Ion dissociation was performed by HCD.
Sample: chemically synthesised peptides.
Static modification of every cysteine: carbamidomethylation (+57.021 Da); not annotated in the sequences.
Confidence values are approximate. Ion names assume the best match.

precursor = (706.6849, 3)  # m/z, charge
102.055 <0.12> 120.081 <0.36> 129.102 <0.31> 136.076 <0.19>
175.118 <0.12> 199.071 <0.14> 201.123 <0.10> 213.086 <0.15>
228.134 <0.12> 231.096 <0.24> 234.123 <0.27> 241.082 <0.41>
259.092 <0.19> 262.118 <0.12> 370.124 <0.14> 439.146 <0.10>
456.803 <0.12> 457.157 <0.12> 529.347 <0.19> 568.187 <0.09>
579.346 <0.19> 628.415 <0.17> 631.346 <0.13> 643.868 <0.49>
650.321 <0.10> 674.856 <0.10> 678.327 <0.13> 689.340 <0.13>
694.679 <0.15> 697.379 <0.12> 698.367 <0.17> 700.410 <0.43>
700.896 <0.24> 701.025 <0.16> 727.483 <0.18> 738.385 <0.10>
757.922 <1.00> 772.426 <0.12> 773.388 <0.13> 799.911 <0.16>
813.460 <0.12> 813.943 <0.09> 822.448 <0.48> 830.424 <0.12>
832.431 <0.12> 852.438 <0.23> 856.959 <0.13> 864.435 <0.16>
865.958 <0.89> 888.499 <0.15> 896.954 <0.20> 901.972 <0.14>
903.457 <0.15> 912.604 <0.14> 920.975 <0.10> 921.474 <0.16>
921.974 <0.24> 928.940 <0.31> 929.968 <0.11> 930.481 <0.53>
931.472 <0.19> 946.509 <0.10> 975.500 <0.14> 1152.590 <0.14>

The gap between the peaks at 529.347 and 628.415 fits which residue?
The gap equals 99.068 and corresponds to valine (V), which has a residue mass of 99.068.

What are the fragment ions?
757.922 → y13++
865.958 → y15++
930.481 → y16++
643.868 → y11++
822.448 → y14++
700.410 → y12++
241.082 → b2-H2O+
921.974 → y16-NH3++
231.096 → a2+
579.346 → y10++
259.092 → b2+
529.347 → y4+
727.483 → y6+
628.415 → y5+
921.474 → y16-H2O++
912.604 → y8+
370.124 → b3-H2O+
856.959 → y15-H2O++
102.055 → a1+
457.157 → b4-H2O+
456.803 → y8++
228.134 → internal-VQ
175.118 → y1+

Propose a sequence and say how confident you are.
  EEESEDIENMGKVVQILR: 0.99

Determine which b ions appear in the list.
b2.

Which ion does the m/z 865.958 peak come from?
m/z 865.958 is labelled y15++, which refers to the last 15 residues (SEDIENMGKVVQILR), charge 2+.

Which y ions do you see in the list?
y1, y4, y5, y6, y8, y10, y11, y12, y13, y14, y15 and y16.